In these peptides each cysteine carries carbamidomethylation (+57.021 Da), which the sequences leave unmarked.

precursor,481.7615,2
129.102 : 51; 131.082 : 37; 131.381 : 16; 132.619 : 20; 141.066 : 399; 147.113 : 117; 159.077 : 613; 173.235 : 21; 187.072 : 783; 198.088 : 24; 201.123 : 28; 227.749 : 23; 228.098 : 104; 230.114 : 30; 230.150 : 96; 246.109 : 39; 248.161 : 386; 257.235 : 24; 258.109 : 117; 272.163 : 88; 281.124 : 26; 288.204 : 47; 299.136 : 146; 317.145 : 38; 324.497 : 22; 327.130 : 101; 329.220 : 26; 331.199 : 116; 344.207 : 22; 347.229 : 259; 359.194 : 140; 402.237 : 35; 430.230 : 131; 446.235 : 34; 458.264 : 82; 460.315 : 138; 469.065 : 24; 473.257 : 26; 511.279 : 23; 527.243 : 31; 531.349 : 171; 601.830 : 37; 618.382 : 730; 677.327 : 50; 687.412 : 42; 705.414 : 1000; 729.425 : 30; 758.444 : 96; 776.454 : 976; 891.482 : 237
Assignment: ADASSALVTK
Estimated probability: 0.99
Also possible: n/a
Mods: none; Molecular formula: C40H71N11O16; Precursor error: +0.4 ppm; Source protein: Hemolin (LOC113502124, A0A7E5WF33); Protein positions: 866-875; Protein's organism: Trichoplusia ni; Neutral mass: 961.508 Da
Ions assigned:
y1-H2O 129.102
y1 147.113
a2 159.077
b2 187.072
int VT 201.123
int ASS-H2O 228.098
a3 230.114
y2-H2O 230.150
int ASS 246.109
y2 248.161
b3 258.109
int SAL 272.163
int ASSA 317.145
b4-H2O 327.130
y3-H2O 329.220
y7-H2O++ 344.207
y3 347.229
int SSAL 359.194
y4 460.315
y5 531.349
y6 618.382
y7-H2O 687.412
y7 705.414
y8-H2O 758.444
y8 776.454
y9 891.482

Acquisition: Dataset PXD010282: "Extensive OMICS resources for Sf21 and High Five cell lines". Species in the dataset: Spodoptera frugiperda and Trichoplusia ni. Sample details: strain: High Five; material: cells; extract: tryptic peptides, high pH reversed-phase prefractionated; method: MaxQuant Andromeda peak list, HCD FTMS. The proteins were cleaved with trypsin. Multiply charged fragments may be listed at their singly charged m/z, since the data were charge-deconvoluted.